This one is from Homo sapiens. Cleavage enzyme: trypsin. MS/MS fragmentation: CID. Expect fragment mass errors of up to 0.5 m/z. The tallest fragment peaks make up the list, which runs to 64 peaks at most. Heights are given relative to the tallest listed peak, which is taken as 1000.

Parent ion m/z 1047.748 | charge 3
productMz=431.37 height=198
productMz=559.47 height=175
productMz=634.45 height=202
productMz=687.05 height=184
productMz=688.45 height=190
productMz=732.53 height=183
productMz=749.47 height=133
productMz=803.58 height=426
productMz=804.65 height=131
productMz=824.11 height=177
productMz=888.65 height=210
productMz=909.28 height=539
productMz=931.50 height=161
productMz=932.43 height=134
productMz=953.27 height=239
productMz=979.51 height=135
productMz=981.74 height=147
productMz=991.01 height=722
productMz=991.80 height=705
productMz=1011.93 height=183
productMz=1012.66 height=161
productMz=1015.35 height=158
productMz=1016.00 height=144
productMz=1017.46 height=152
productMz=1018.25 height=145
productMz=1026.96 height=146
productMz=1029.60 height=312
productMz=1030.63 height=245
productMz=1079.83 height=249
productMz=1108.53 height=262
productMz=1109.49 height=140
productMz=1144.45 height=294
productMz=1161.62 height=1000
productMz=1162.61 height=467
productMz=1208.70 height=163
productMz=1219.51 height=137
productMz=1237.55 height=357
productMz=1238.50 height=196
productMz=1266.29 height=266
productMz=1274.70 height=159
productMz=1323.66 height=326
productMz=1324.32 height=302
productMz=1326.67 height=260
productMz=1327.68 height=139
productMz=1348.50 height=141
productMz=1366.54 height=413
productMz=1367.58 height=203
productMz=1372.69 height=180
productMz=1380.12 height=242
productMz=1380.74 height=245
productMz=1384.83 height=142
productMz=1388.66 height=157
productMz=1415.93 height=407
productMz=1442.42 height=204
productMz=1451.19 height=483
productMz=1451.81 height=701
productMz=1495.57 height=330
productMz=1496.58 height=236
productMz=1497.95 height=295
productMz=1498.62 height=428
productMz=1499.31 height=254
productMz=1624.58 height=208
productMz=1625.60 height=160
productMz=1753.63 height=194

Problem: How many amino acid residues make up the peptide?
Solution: Peptide length = 26 residues.

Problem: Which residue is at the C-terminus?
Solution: Lysine (K).

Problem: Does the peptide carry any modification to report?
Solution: Nope.

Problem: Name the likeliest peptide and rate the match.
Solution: FVEEEDDDEEEEEENLDDQDEQGNLK
Match probability: 99%

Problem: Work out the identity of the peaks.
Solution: 431.37 -> y(4) | 559.47 -> y(5) | 634.45 -> b(5) | 688.45 -> y(6) | 749.47 -> b(6) | 803.58 -> y(7) | 804.65 -> y(7) 13C | 824.11 -> y(14)^2 | 888.65 -> y(15)^2 | 931.50 -> y(8) | 953.27 -> y(16)^2 | 979.51 -> b(8) | 991.01 -> b(16)^2 | 1017.46 -> y(17)^2 | 1108.53 -> b(9) | 1109.49 -> b(9) 13C | 1161.62 -> y(10) | 1162.61 -> y(10) 13C | 1219.51 -> b(10)-H2O | 1237.55 -> b(10) | 1238.50 -> b(10) 13C | 1274.70 -> y(11) | 1348.50 -> b(11)-H2O | 1366.54 -> b(11) | 1367.58 -> b(11) 13C | 1384.83 -> b(23)^2 | 1388.66 -> y(12) | 1495.57 -> b(12) | 1496.58 -> b(12) 13C | 1624.58 -> b(13) | 1625.60 -> b(13) 13C | 1753.63 -> b(14)

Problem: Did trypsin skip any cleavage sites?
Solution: No missed sites.

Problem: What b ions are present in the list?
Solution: b5, b6, b8, b9, b10, b11, b12, b13, b14, b16 and b23.

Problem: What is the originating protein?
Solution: Transcription elongation factor SPT6 (SUPT6H, Q7KZ85), residues 30 to 55.

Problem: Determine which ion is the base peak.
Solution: The peak at m/z 1161.62 is y(10): the last 10 residues (DDQDEQGNLK), charge 1+.